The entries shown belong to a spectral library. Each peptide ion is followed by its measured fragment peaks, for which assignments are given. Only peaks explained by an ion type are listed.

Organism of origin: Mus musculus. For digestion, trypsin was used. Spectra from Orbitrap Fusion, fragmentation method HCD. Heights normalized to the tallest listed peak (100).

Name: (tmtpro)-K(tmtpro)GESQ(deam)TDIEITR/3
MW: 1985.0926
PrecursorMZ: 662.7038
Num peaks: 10
175.119 42 y1
305.216 21 intact tag
369.262 19 b1++
389.252 29 y3
570.334 17 b5++
631.377 100 y5
678.370 83 b7++
799.432 40 b9++
1063.524 19 y9
1249.589 40 y11
P(correct): 95%

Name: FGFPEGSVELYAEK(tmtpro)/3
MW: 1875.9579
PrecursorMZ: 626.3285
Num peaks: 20
102.055 9 immonium E
120.081 46 immonium F
136.076 98 immonium Y
205.098 6 b2
227.103 13 PE internal
281.682 7 y2-H2O++
284.125 17 PEG internal
305.216 14 intact tag
371.158 9 PEGS internal
451.322 100 y1
580.366 50 y2
599.269 13 PEGSVE internal
651.403 47 y3
704.306 8 b7-H2O
722.316 7 b7
803.369 8 b8-H2O
814.466 13 y4
932.422 6 b9-H2O
950.429 16 b9
1063.515 7 b10
P(correct): 99%

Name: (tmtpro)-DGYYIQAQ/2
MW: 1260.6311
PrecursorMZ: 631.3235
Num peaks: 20
101.071 9 immonium Q
136.076 32 immonium Y
147.077 32 y1
200.103 5 y2-H2O
201.087 8 y2-NH3
218.114 25 y2
242.150 7 IQ internal
305.215 5 intact tag
328.162 6 y3-H2O
329.145 2 y3-NH3
420.243 11 b1
477.265 12 b2
612.333 20 a3
640.328 71 b3
775.396 26 a4
803.391 100 b4
888.480 8 a5
916.475 28 b5
1016.541 3 a6
1044.535 10 b6
P(correct): 99%